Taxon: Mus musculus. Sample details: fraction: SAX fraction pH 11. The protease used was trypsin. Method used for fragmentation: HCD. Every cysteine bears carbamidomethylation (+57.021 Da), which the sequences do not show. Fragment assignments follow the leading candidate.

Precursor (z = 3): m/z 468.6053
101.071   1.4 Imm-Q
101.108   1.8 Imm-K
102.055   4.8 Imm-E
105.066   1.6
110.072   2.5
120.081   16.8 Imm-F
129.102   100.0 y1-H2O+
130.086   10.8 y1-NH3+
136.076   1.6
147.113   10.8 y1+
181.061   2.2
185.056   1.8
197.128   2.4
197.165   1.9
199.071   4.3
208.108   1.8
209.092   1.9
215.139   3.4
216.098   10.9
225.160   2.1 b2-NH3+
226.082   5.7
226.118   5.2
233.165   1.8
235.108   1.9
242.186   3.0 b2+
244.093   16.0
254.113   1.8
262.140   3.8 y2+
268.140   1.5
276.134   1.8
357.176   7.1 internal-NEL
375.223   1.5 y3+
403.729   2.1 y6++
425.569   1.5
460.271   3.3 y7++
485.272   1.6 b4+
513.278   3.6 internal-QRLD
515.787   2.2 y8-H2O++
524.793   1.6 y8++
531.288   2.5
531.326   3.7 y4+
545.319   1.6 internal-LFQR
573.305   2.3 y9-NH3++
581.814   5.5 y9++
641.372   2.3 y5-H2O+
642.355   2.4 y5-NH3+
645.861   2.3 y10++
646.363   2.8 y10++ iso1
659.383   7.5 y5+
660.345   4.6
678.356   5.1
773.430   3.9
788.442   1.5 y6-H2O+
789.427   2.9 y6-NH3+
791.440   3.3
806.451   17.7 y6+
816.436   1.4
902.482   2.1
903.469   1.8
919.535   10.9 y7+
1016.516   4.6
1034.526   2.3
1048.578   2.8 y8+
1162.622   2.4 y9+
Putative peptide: LKNELFQRLDK [99%]
Calculated mass: 1402.7932 Da
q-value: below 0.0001
From protein: Hydroxyacyl-coenzyme A dehydrogenase, mitochondrial (Hadh, Q61425)
Residues: 126-136
Organism: Mus musculus
Precursor neutral mass: 1402.794 Da